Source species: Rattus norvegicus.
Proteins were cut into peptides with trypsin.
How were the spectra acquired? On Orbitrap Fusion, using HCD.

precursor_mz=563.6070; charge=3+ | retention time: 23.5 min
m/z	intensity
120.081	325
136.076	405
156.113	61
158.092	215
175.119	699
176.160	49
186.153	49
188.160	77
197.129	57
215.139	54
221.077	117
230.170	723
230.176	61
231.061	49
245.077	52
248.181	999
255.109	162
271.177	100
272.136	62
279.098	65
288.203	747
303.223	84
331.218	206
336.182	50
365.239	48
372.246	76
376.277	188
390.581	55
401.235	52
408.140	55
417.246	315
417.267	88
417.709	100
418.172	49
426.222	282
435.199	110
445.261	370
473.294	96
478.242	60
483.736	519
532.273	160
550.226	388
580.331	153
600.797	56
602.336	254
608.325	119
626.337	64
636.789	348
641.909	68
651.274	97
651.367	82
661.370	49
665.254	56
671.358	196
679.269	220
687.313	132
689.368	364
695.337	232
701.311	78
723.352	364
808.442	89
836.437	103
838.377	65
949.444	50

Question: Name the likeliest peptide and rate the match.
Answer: (tmt)-TNYDDRYDEIR (very strong)

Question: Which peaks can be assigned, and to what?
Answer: imm. Y = 136.076, y1-NH3 = 158.092, y1 = 175.119, tag ion = 230.170, internal DD = 231.061, internal DE = 245.077, y2-NH3 = 271.177, internal DR = 272.136, internal YD = 279.098, y2 = 288.203, a1 = 303.223, b1 = 331.218, internal YDE = 408.140, y3 = 417.246, a2 = 417.267, y6-NH3++ = 417.709, y6++ = 426.222, internal DRY = 435.199, b2 = 445.261, y7++ = 483.736, y4 = 532.273, internal YDDR = 550.226, a3 = 580.331, b3 = 608.325, b8++ = 636.789, y5 = 695.337, b9++ = 701.311, b4 = 723.352, b5 = 838.377, y7-NH3 = 949.444